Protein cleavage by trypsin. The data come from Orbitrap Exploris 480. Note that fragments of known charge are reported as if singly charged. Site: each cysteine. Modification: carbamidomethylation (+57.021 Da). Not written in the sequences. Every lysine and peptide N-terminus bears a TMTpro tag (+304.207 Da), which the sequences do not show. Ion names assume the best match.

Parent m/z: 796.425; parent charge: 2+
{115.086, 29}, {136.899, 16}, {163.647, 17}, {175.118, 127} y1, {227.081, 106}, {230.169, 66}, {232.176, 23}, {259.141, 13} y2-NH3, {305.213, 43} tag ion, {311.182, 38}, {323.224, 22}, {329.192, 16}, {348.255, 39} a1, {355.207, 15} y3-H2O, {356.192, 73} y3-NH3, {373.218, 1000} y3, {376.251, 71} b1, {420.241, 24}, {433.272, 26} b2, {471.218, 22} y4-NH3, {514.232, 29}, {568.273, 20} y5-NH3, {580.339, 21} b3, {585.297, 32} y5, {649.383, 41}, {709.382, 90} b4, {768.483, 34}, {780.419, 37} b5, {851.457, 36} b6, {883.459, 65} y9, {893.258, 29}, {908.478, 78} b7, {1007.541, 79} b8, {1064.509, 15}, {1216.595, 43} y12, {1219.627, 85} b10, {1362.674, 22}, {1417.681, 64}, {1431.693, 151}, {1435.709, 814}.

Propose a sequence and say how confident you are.
#1 AGFEAAGVPDPTR, 0.99

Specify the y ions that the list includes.
y1, y3, y5, y9 and y12.